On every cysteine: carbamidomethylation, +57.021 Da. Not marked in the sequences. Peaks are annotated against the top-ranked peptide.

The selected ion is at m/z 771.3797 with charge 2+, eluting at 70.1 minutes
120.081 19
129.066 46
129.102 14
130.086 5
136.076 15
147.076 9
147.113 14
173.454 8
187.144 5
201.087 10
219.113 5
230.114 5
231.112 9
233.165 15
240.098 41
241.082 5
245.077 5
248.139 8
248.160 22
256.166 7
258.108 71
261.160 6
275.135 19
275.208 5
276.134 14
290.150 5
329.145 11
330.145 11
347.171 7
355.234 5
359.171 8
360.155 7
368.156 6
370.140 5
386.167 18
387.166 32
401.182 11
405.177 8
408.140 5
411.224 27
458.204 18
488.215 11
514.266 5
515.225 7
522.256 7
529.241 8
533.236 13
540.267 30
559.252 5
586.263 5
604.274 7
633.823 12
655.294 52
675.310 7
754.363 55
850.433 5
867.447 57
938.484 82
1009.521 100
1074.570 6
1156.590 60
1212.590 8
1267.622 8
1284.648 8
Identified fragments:
mz,ion
147.113,y1 +K
248.160,y2 +T
411.224,y3 +Y
540.267,y4 +E
655.294,y5 +D
754.363,y6 +V
867.447,y7 +L
938.484,y8 +A
1009.521,y9 +A
1156.590,y10 +F
1284.648,y11 +Q
129.066,b2 +GA
258.108,b3 +E
386.167,b4 +Q
533.236,b5 +F
604.274,b6 +A
675.310,b7 +A
129.102,y1-H2O
130.086,y1-NH3
522.256,y4-H2O
1267.622,y11-NH3
633.823,y11-H2O++
240.098,b3-H2O
368.156,b4-H2O
515.225,b5-H2O
586.263,b6-H2O
230.114,a3
201.087,internal AE
219.113,internal FA
245.077,internal DE
248.139,internal QF-CO
256.166,internal AAL
276.134,internal QF
290.150,internal FAA
329.145,internal AEQ
347.171,internal QFA
355.234,internal AALV
387.166,internal EQF-H2O
405.177,internal EQF
408.140,internal DEY
120.081,F immonium
136.076,Y immonium
Best match: GAEQFAALVDEYTK, 99%
Modified residues: none
Theoretical neutral mass: 1540.7409 Da
Mass error: +2.5 ppm
Share of listed intensity explained: 83%
Bond coverage: 12 of 13
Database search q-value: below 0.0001
Protein: ABC transporter substrate-binding protein (SMUL_2517, A0AA86AQ68)
Protein's organism: Sulfurospirillum multivorans
Observed mass: 1540.745 Da

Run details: Organisms in this study: Sulfurospirillum multivorans and Sulfurospirillum cavolei NBRC 109482. Sample conditions: material: cells; extract: crude extract, short SDS gel cleanup. Digestion of the proteins employed trypsin. The peptide ions were fragmented by HCD; the mass spectrometer was Orbitrap Fusion.